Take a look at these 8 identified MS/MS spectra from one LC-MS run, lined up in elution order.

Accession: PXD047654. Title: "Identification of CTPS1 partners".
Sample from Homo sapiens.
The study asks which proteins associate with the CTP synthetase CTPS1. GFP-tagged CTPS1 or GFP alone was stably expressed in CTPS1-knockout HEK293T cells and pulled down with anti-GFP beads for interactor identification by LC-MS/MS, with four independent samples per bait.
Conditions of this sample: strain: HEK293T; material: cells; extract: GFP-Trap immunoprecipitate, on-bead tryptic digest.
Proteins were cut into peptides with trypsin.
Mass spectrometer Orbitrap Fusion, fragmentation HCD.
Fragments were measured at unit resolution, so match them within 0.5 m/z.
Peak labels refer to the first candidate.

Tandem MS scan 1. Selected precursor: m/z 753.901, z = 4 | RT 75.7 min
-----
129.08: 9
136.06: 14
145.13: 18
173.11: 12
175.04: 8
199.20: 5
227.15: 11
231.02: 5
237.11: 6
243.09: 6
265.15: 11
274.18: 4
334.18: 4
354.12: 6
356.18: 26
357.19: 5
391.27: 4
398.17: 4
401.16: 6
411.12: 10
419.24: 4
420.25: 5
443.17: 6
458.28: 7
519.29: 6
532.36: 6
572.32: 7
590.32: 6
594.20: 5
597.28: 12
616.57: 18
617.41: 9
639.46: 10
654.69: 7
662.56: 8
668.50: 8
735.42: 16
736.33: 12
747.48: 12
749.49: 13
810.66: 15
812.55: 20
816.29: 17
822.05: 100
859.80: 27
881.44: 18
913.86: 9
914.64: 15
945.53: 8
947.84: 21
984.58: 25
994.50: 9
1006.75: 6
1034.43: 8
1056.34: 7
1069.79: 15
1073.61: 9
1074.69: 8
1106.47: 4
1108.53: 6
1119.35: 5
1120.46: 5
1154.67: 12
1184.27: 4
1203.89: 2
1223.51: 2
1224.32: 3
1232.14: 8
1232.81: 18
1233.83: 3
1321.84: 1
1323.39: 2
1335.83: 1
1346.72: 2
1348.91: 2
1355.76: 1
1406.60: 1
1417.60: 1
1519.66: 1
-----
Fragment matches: y4++ 265.15 | y5+ +S 616.57 | y8+ +TID 945.53 | y9+ +Q 1073.61 | y11++ +HI 662.56 | y18++ 1069.79 | y19++ +V 1119.35 | y21++ +PE 1232.14 | y21+++ 822.05 | y22+++ +L 859.80 | y24+++ +TY 947.84 | b2+ +TA 173.11 | b3+ +T 274.18 | y1-H2O+ 129.08 | b4-H2O+ 419.24 | b5-H2O+ 532.36 | a2+ 145.13 | b16++ or y23+++ 913.86 | prec-H2O++++ 749.49 | immonium Y 136.06 | y5+ iso1 617.41
Best match: TATYLPEVAKEQGWDHIQTIDSLLRK
Confidence: confident
Could also be: none in contention
Intensity explained: 42%; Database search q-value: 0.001; Precursor neutral mass: 3011.575 Da; Order not fixed by the main ion series: T1-A2, P6-E7, A9-D15, H16-I17, T19-D21, L23-K26

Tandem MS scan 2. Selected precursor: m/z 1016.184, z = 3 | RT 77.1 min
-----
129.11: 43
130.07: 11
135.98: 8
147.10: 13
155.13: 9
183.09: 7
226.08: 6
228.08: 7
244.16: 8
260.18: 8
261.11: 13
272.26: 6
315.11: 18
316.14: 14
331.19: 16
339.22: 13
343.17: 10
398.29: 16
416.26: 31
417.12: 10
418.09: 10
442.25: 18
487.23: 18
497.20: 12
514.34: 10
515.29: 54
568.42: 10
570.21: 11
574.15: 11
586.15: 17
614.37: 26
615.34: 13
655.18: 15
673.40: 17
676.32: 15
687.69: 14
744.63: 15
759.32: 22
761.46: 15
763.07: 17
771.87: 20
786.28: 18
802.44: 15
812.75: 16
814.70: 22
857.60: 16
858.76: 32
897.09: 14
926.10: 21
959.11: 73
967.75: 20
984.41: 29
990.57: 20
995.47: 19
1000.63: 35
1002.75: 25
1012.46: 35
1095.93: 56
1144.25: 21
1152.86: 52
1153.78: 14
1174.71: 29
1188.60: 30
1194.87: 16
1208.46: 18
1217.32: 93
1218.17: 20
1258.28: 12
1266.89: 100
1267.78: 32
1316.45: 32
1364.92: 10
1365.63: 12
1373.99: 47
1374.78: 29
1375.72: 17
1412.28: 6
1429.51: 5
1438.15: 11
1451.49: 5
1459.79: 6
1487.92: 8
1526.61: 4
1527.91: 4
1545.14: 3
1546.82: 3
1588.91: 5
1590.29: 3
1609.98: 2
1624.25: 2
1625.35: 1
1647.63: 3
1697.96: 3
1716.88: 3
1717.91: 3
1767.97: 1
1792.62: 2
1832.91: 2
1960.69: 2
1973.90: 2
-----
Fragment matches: y1+ +K 147.10 | y2+ +L 260.18 | y3+ +A 331.19 | y6+ +RGE 673.40 | y10+ 1174.71 | y12+ +SL 1374.78 | y13+ +L 1487.92 | y13++ 744.63 | y14+ +T 1588.91 | y15+ +Q 1716.88 | y15++ 858.76 | y20++ 1095.93 | y21++ +N 1152.86 | y22++ +E 1217.32 | y23++ +V 1266.89 | y24++ +V 1316.45 | y25++ +D 1373.99 | y26++ +K 1438.15 | y26+++ 959.11 | b4+ 416.26 | b5+ +V 515.29 | b6+ +V 614.37 | b27+++ 967.75 | y1-H2O+ 129.11 | y4-H2O+ 442.25 | y25-H2O++ 1364.92 | b2-H2O+ 155.13 | b4-H2O+ 398.29 | b5-H2O+ 497.20 | y18++ or b19++ 1002.75 | b4+ iso1 417.12 | b6+ iso1 615.34 | y12+ iso1 1375.72 | y15+ iso1 1717.91
Best match: TAKDVVENGETADQTLSLMEQLRGEALK
Confidence: confident
Could also be: none in contention
Intensity explained: 54%; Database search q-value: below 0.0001; Precursor neutral mass: 3045.530 Da; Order not fixed by the main ion series: T1-A2, G9-D13, S17-L18, M19-L22, R23-E25

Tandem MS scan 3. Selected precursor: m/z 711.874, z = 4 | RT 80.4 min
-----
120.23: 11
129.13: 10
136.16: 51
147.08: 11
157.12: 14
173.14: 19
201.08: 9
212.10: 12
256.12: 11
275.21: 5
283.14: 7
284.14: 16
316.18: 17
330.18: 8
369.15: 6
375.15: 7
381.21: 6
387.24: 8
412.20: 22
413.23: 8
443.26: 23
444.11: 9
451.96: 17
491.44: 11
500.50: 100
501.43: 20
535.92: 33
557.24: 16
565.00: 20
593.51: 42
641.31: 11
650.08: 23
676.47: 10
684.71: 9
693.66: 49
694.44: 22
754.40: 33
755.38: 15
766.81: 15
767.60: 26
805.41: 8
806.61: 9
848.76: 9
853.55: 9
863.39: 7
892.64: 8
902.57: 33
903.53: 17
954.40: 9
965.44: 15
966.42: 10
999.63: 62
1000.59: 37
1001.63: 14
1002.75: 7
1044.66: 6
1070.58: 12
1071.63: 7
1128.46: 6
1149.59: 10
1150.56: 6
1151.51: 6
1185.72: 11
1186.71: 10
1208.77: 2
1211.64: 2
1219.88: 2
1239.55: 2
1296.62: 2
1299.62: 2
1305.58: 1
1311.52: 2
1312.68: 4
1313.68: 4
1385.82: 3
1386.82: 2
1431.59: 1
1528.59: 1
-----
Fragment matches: y1+ +K 147.08 | y2+ +K 275.21 | y4+ +PA 443.26 | y8+ 902.57 | y8++ 451.96 | y9+ +P 999.63 | y9++ 500.50 | y10+ +A 1070.58 | y10++ 535.92 | y11+ +D 1185.72 | y11++ 593.51 | y12++ +I 650.08 | y13+ +S 1385.82 | y13++ 693.66 | y14++ +F 766.81 | y15++ +Y 848.76 | y17++ +PN 954.40 | b10+ 1149.59 | b11+ +Y 1312.68 | y1-H2O+ 129.13 | b20-H2O++ 1128.46 | a2+ 157.12 | immonium F 120.23 | immonium Y 136.16 | y4+ iso1 444.11 | y8+ iso1 903.53 | y9+ iso1 1000.59 | y10+ iso1 1071.63 | b10+ iso1 1150.56 | y11+ iso1 1186.71 | y13+ iso1 1386.82
Best match: ALPWQLNDPNYFSIDAPPSFKPAKK
Confidence: confident
Could also be: none in contention
Intensity explained: 58%; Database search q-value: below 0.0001; Precursor neutral mass: 2843.467 Da; Order not fixed by the main ion series: A1-D8, P9-N10, P18-K21, P22-A23

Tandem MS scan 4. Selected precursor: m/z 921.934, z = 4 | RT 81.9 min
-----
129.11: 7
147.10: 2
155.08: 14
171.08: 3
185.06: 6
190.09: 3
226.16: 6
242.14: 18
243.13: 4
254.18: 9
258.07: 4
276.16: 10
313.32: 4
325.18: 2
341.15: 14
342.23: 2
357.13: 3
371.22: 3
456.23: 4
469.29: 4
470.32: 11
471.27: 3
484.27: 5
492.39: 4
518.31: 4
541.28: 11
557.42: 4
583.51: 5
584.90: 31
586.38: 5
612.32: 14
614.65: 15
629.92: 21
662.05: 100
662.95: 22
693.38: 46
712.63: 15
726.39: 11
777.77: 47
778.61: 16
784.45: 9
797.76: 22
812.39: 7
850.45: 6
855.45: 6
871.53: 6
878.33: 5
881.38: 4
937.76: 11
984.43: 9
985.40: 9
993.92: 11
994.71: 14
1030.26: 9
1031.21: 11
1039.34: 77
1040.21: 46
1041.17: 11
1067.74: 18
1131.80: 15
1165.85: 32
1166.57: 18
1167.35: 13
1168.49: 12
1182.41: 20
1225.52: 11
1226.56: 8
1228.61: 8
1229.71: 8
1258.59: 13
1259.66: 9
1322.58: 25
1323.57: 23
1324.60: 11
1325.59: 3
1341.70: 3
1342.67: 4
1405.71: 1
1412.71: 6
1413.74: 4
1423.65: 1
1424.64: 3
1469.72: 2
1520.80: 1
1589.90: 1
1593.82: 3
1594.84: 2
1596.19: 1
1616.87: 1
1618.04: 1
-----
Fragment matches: y1+ +K 147.10 | y2+ +E 276.16 | y4+ +TD 492.39 | y6+ +SM[Oxidation] 726.39 | y7+ +E 855.45 | y10++ +PSE 584.90 | y11+ +G 1225.52 | y12+ +P 1322.58 | y12++ 662.05 | y13+ +T 1423.65 | b4+ 456.23 | b7+ +EAQ 784.45 | b8+ +S 871.53 | b11+ +LED 1228.61 | b11++ 614.65 | b12+ +L 1341.70 | b13+ +A 1412.71 | b14+ +G 1469.72 | b15+ +F 1616.87 | b17++ +KE 937.76 | b18++ +L 993.92 | b19++ +F 1067.74 | b20++ +Q 1131.80 | b21++ +T 1182.41 | y1-H2O+ 129.11 | y2-H2O+ 258.07 | a2+ 171.08 | y8+ or b9+ 984.43 | y11+ iso1 1226.56 | y12+ iso1 1323.57 | b13+ iso1 1413.74 | b15+ iso1 1618.04
Best match: TPKEEAQSLEDLAGFKELFQTPGPSEESM[Oxidation]TDEK
Confidence: confident
Could also be: none in contention
Intensity explained: 36%; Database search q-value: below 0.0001; Precursor neutral mass: 3683.707 Da; Order not fixed by the main ion series: T1-E4, E5-Q7, L9-D11, K16-E17, P24-E26, S28-M29, T30-D31

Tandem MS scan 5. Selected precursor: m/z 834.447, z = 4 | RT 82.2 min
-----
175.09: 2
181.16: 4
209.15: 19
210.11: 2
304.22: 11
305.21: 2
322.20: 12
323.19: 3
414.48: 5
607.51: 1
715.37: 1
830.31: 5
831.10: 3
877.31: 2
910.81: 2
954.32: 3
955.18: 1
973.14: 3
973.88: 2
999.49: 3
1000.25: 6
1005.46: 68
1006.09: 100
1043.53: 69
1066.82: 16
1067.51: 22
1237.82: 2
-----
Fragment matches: y1+ +R 175.09 | y7++ 414.48 | y16++ 910.81 | y17++ +S 954.32 | y27+++ 973.14 | y28+++ +P 1005.46 | b2+ +HA 209.15 | b3+ +I 322.20 | b3-H2O+ 304.22 | a2+ 181.16 | y30+++ or y19-NH3++ 1066.82 | prec-H2O++++ 830.31
Best match: HAIPSAERGPGLLESPSIFNFTADRLINGVR
Confidence: fairly confident
Could also be: none in contention
Intensity explained: 41%; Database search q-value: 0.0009; Precursor neutral mass: 3333.759 Da; Order not fixed by the main ion series: H1-A2, S5-E14, P16-D24, R25-V30

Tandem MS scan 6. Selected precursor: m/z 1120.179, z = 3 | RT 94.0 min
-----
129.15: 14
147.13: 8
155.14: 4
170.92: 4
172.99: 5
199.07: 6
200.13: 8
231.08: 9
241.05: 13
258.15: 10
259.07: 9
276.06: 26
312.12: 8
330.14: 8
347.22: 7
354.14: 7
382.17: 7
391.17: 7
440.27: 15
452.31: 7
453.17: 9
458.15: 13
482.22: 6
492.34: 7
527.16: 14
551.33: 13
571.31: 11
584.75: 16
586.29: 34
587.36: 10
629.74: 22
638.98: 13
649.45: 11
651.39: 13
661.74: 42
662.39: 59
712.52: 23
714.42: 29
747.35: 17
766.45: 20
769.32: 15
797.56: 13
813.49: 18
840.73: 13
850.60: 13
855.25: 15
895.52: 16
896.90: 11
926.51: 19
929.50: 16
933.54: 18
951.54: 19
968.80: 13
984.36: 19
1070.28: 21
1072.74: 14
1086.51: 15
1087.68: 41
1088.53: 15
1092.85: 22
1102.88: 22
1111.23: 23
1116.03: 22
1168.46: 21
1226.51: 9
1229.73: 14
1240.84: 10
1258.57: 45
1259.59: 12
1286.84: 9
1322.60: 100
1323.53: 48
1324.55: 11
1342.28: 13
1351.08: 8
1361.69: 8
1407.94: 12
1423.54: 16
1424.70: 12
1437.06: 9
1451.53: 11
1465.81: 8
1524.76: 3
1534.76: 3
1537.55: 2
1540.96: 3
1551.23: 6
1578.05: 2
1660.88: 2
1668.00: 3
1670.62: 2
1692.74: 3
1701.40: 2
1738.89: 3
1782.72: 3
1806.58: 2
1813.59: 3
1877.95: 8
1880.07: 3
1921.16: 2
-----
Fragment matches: y1+ +K 147.13 | y2+ +E 276.06 | y3+ +D 391.17 | y4+ +T 492.34 | y7+ +ESM[Oxidation] 855.25 | y8+ +E 984.36 | y10+ +PS 1168.46 | y10++ 584.75 | y12+ +PG 1322.60 | y12++ 661.74 | y13+ +T 1423.54 | y13++ 712.52 | y23++ 1286.84 | y24++ +E 1351.08 | y25++ +L 1407.94 | y26++ +S 1451.53 | b3+ +EEA 330.14 | b4+ +Q 458.15 | b10+ 1086.51 | b15+ 1660.88 | b17++ +FQ 968.80 | y1-H2O+ 129.15 | y2-H2O+ 258.15 | y14-NH3+ 1534.76 | y24-H2O++ 1342.28 | b2-H2O+ 241.05 | b3-H2O+ 312.12 | b4-H2O+ 440.27 | b5-H2O+ 527.16 | b7-H2O+ 769.32 | a2+ 231.08 | y12+ iso1 1323.53 | y13+ iso1 1424.70
Best match: EEAQSLEDLAGFKELFQTPGPSEESM[Oxidation]TDEK
Confidence: confident
Could also be: none in contention
Intensity explained: 40%; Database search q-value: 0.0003; Precursor neutral mass: 3357.515 Da; Order not fixed by the main ion series: E1-A3, D8-A10, G11-L15, F16-Q17, P19-G20, P21-S22, E24-M26

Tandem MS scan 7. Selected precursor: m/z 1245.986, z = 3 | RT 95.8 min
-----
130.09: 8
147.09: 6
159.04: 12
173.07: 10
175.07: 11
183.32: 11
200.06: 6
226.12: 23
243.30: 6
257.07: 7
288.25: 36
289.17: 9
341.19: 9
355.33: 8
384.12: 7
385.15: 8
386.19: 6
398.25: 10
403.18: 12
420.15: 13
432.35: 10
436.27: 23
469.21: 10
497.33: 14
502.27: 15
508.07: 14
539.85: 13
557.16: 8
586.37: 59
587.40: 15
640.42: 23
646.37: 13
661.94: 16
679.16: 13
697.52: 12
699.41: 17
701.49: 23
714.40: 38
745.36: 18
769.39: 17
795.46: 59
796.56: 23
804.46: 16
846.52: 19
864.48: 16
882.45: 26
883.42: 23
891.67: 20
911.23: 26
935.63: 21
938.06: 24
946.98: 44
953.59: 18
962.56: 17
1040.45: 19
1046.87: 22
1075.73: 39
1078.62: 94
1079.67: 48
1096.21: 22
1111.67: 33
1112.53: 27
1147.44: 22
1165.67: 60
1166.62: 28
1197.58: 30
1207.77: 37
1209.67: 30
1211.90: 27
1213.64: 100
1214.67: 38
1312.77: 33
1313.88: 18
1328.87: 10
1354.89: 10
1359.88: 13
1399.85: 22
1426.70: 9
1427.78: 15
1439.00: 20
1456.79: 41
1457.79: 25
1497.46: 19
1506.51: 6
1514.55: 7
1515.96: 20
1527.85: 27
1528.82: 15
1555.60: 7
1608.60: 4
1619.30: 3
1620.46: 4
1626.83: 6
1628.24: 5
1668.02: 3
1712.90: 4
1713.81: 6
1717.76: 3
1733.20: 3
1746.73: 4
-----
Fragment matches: y1+ +R 175.07 | y2+ +L 288.25 | y3+ +D 403.18 | y4+ +V 502.27 | y7+ +PPV 795.46 | y7++ 398.25 | y8+ +S 882.45 | y10+ +PV 1078.62 | y10++ 539.85 | y11+ +S 1165.67 | y12+ +F 1312.77 | y13+ +S 1399.85 | y14+ +G 1456.79 | y15+ +A 1527.85 | y16+ +V 1626.83 | y26+++ 911.23 | y31++ 1620.46 | y33++ +PQ 1733.20 | b5+ 497.33 | b8+ +PIP 804.46 | b19++ 962.56 | b28++ 1427.78 | y3-H2O+ 385.15 | y8-H2O+ 864.48 | y29-H2O++ 1506.51 | b19-H2O++ 953.59 | b21-H2O++ 1096.21 | a2+ 173.07 | a4+ 341.19 | immonium W 159.04 | y10+ iso1 1079.67 | y11+ iso1 1166.62 | y12+ iso1 1313.88 | y14+ iso1 1457.79 | y15+ iso1 1528.82
Best match: ISAPQPIPSNRIDTTSSASWVAGSFSPVSPPVVDLR
Confidence: confident
Could also be: none in contention
Intensity explained: 40%; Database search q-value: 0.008; Precursor neutral mass: 3734.936 Da; Order not fixed by the main ion series: I1-A3, P4-Q5, P6-P8, S9-N10, R11-S19, P27-V28, P30-V32

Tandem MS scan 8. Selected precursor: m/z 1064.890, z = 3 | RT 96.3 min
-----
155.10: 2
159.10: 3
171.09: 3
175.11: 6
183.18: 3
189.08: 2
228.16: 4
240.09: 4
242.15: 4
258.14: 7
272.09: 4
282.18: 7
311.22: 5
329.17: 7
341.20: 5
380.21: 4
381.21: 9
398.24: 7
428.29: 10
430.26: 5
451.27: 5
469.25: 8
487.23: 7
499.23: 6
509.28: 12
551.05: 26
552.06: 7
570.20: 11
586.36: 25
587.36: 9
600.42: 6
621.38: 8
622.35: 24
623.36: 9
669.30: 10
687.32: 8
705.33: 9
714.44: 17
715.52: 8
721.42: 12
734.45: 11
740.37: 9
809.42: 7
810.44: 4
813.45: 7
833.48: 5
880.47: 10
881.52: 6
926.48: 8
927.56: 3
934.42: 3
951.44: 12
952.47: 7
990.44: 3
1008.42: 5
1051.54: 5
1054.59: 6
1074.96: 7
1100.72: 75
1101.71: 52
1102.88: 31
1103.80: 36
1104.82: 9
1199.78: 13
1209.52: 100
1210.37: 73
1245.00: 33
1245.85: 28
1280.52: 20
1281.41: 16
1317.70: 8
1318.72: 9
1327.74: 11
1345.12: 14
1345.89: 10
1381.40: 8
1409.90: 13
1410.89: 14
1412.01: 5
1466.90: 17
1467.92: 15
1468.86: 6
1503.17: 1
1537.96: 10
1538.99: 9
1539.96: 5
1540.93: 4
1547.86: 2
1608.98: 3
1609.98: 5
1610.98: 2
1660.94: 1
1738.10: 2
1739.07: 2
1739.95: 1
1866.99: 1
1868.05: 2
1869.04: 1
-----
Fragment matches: y1+ +R 175.11 | y6+ 621.38 | y6++ 311.22 | y7+ +L 734.45 | y8+ +V 833.48 | y11+ +PGL 1100.72 | y11++ 551.05 | y12+ +V 1199.78 | y12++ 600.42 | y14+ +PL 1409.90 | y15+ +G 1466.90 | y16+ +A 1537.96 | y17+ +A 1608.98 | y18+ +E 1738.10 | y19+ +E 1866.99 | y25++ 1209.52 | y26++ +A 1245.00 | y27++ +A 1280.52 | y28++ +E 1345.12 | b2+ +ST 189.08 | b8+ 705.33 | b2-H2O+ 171.09 | b3-H2O+ 258.14 | b4-H2O+ 329.17 | b6-H2O+ 487.23 | b8-H2O+ 687.32 | y11+ iso1 1101.71 | y14+ iso1 1410.89 | y15+ iso1 1467.92 | y16+ iso1 1538.99 | y18+ iso1 1739.07
Best match: STSASAEAAPDGPALEEAAGPLVPGLVLGGFGKR
Confidence: confident
Could also be: none in contention
Intensity explained: 45%; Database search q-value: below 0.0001; Precursor neutral mass: 3191.648 Da; Order not fixed by the main ion series: S1-T2, S3-A6, P10-L15, P21-L22, P24-L26, G29-K33